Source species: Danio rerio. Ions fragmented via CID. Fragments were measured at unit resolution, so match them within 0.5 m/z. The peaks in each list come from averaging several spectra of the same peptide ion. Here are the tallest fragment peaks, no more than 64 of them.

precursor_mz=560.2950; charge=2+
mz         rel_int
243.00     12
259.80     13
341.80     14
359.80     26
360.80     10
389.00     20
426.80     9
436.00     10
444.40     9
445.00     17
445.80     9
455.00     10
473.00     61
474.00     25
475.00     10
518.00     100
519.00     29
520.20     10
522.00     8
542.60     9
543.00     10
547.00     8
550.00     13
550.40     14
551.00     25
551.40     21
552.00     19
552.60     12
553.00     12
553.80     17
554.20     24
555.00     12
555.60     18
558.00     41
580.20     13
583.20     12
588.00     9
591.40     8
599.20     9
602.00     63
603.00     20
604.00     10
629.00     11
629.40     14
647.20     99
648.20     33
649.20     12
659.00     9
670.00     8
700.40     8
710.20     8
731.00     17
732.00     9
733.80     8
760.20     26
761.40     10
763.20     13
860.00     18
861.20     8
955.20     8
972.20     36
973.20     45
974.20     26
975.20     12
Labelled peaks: 389.00 (y3 +QNK); 518.00 (y4 +E); 647.20 (y5 +E); 760.20 (y6 +L); 359.80 (b3 +KKC); 473.00 (b4 +L); 602.00 (b5 +E); 731.00 (b6 +E); 973.20 (b8 +QN); 341.80 (b3-H2O); 455.00 (b4-H2O); 955.20 (b8-H2O); 551.00 (p-H2O 2+); 474.00 (b4 iso1); 519.00 (y4 iso1); 603.00 (b5 iso1); 648.20 (y5 iso1); 732.00 (b6 iso1); 974.20 (b8 iso1)
What it could be:
1. KKCLEEQNK: 0.80
2. none of these: 0.20